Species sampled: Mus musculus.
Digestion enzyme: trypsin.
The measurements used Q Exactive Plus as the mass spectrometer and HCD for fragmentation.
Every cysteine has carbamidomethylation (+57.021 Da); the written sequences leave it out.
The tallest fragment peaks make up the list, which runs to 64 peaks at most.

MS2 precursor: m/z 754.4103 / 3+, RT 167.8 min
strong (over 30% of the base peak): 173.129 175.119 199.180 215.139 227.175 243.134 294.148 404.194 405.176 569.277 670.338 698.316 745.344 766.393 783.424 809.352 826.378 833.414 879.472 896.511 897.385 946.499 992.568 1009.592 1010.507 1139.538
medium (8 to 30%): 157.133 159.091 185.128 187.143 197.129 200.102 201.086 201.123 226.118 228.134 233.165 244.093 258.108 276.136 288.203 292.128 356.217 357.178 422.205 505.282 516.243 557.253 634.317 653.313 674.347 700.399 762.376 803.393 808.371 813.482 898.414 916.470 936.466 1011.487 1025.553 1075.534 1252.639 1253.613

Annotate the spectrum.
y(2) +M(ox)K at 294.148, y(3) +Q at 422.205, y(4) +F at 569.277, y(5) +E at 698.316, y(6) +Q at 826.378, y(8) +LA at 1010.507, y(9) +E at 1139.538, y(10) +L at 1252.639, b(2) +LI at 227.175, b(7) at 783.424, b(8) +L at 896.511, b(9) +L at 1009.592, y(2)-H2O at 276.136, y(3)-H2O at 404.194, y(3)-NH3 at 405.176, y(5)-CH4SO at 634.317, y(6)-CH4SO at 762.376, y(6)-H2O at 808.371, y(6)-NH3 at 809.352, y(7)-CH4SO at 833.414, y(8)-CH4SO at 946.499, y(9)-CH4SO at 1075.534, y(11)-H2O++ at 674.347, b(7)-NH3 at 766.393, b(8)-NH3 at 879.472, b(9)-NH3 at 992.568, a(2) at 199.180, int LA-CO at 157.133, int LA at 185.128, int AQ at 200.102, int EA at 201.086, int EL-CO at 215.139, int LN at 228.134, int EL at 243.134, int NE at 244.093, int QE at 258.108, int ELL at 356.217, int LNE at 357.178

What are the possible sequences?
LILNEAELLLELAQEFQM(ox)K (prob. 99%)